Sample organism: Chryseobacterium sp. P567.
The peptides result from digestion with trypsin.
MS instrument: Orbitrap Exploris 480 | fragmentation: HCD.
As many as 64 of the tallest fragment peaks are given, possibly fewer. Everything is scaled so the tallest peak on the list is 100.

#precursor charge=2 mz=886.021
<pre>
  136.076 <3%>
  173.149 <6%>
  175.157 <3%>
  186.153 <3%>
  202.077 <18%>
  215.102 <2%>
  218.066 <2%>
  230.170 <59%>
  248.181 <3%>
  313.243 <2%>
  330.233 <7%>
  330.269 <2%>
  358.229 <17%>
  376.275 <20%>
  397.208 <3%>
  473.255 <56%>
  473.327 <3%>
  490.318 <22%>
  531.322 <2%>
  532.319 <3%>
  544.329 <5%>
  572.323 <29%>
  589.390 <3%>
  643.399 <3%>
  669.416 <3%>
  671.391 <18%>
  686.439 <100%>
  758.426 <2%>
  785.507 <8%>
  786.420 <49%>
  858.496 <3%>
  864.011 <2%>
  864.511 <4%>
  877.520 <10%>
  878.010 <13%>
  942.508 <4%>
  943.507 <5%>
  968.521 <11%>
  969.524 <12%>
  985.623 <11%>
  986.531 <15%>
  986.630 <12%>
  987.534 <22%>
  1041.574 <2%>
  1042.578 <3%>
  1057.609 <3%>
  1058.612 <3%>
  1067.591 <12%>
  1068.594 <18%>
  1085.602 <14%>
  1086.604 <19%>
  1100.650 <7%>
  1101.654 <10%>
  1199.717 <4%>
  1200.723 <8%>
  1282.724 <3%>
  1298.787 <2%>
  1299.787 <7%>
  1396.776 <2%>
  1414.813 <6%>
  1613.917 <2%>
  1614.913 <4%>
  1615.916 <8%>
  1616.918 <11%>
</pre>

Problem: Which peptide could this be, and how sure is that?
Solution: [TMT6plex]-QDVVDVTVPVNK[TMT6plex]
Confidence in the match: 99%

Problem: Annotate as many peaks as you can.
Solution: 376.28 y1, 490.32 y2, 589.39 y3, 686.44 y4, 785.51 y5, 985.62 y7, 1100.65 y8, 1199.72 y9, 1298.79 y10, 358.23 b1, 473.26 b2, 572.32 b3, 671.39 b4, 786.42 b5, 986.53 b7, 1085.60 b8, 669.42 y4-NH3, 1396.78 y11-NH3, 968.52 b7-H2O, 1067.59 b8-H2O, 330.23 a1, 544.33 a3, 643.40 a4, 758.43 a5, 1057.61 a8, 215.10 int. DV, 230.17 cleaved tag, 969.52 b7-H2O 13C, 986.63 y7 13C, 1058.61 a8 13C, 1086.60 b8 13C